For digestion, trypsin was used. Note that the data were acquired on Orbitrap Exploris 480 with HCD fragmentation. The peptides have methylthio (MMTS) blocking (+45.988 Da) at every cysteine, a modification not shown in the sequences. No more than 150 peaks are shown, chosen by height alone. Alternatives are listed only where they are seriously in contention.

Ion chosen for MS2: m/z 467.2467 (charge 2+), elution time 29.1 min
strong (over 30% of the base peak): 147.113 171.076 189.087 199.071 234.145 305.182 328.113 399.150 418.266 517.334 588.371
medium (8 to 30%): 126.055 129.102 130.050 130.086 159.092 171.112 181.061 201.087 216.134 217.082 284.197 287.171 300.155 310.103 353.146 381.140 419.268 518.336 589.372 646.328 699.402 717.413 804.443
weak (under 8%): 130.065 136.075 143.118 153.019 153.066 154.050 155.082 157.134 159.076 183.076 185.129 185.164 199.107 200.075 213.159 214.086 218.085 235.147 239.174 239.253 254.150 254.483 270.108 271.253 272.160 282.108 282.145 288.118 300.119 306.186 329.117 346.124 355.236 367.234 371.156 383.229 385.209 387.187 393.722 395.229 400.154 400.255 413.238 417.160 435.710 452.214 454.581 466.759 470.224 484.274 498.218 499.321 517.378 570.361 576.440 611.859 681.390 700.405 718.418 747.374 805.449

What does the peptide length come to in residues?
Residues: 9.

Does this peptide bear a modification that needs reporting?
No, none.

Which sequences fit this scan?
ESEAVLASK - high, 99%

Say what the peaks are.
y1-H2O 129.102, y1-NH3 130.086, int(AV-CO) 143.118, y1 147.113, int(LA-CO) 157.134, int(AS) 159.076, int(AV) 171.112, int(EA-H2O) 183.076, int(LA) 185.129, int(VL-CO) 185.164, a2 189.087, b2-H2O 199.071, b2-H2O iso1 200.075, int(EA) 201.087, int(VL) 213.159, y2-H2O 216.134, b2 217.082, b2 iso1 218.085, y2 234.145, y2 iso1 235.147, int(LAS-H2O) 254.150, int(SEA-H2O) 270.108, int(LAS) 272.160, int(EAV-H2O) 282.145, int(AVL) 284.197, y3-H2O 287.171, int(SEA) 288.118, int(EAV) 300.155, y3 305.182, y3 iso1 306.186, b3-H2O 328.113, b3-H2O iso1 329.117, b3 346.124, int(AVLA) 355.236, int(SEAV) 387.187, y8-H2O++ 393.722, b4-H2O 399.150, b4-H2O iso1 400.154, y4-H2O 400.255, int(EAVL) 413.238, b4 417.160, y4 418.266, y4 iso1 419.268, b5-H2O 498.218, y5-H2O 499.321, y5 517.334, y5 iso1 518.336, y6-H2O 570.361, y6 588.371, y6 iso1 589.372, y7-H2O 699.402, y7-H2O iso1 700.405, y7 717.413, y7 iso1 718.418, y8 804.443, y8 iso1 805.449